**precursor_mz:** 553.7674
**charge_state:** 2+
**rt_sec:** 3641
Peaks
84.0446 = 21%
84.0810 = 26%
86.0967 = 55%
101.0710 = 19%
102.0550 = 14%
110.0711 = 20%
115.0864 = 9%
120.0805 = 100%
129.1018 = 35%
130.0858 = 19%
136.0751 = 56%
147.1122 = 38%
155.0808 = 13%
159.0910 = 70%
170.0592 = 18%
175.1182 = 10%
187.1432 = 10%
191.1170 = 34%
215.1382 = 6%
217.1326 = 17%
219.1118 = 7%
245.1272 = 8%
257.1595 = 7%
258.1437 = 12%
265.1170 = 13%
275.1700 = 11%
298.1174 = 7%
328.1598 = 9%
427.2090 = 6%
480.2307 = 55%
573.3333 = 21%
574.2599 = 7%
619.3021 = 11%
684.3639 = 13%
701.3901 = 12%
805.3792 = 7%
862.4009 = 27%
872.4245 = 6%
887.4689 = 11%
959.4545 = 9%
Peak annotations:
120.0805	F immonium
159.0910	W immonium
480.2307	y8++
147.1122	y1+
129.1018	y1-H2O+
862.4009	y7+
84.0810	K-NH3 immonium
84.0446	E-H2O immonium
101.0710	Q immonium
130.0858	y1-NH3+
217.1326	a2+
102.0550	E immonium
155.0808	internal PG
258.1437	y2-NH3+
275.1700	y2+
619.3021	y5+
959.4545	y8+
245.1272	b2+
257.1595	y2-H2O+
805.3792	y6+
Sequence: FPGWNTEQK
Conf.: secure
Other candidates: n/a
Formula: C51H71N13O15
Theoretical neutral mass: 1105.5193 Da
Precursor error: +0.9 ppm
Matched intensity: 61%
Bond coverage: 6 of 8
Measured neutral mass: 1105.520 Da
Stretches of unproven order: N5-E7

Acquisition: The sample was sourced from Sparus aurata. Recorded for this sample: material: skin mucus; treatment: hypoxia. The peptides result from digestion with trypsin. The experiment used Q Exactive as its mass spectrometer.